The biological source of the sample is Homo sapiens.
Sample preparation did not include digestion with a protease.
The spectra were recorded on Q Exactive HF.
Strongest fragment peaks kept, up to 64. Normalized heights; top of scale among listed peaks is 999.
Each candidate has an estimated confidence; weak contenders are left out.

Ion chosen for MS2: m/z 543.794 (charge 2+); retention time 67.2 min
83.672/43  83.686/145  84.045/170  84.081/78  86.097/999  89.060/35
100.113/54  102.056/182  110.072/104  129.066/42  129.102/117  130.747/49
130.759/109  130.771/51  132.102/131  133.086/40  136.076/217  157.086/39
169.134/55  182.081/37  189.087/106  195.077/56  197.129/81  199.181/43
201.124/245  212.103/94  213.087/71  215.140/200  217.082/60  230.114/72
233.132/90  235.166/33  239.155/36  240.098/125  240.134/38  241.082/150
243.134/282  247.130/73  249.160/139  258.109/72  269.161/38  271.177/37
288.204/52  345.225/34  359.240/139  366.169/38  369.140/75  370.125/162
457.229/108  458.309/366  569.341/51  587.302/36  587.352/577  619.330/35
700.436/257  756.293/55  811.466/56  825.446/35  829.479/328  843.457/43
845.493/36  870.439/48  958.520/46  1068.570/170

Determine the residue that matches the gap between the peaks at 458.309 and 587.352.
The gap equals 129.043 and corresponds to glutamate (E), which has a residue mass of 129.043.

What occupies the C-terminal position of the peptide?
It is leucine or isoleucine (L/I).

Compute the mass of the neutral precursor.
Neutral mass = 2 × (m/z − 1.00728) = 1085.573 Da.

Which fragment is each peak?
132.102,y(1)
288.204,y(2)
359.240,y(3)
458.309,y(4)
587.352,y(5)
700.436,y(6)
829.479,y(7)
958.520,y(8)
258.109,b(2)
271.177,y(2)-NH3
569.341,y(5)-H2O
811.466,y(7)-H2O
240.098,b(2)-H2O
241.082,b(2)-NH3
369.140,b(3)-H2O
370.125,b(3)-NH3
230.114,a(2)
215.140,internal EL-CO
243.134,internal EL
84.045,Imm-E-H2O
86.097,Imm-L/I
102.056,Imm-E

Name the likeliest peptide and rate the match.
1. QEELEVARL, firm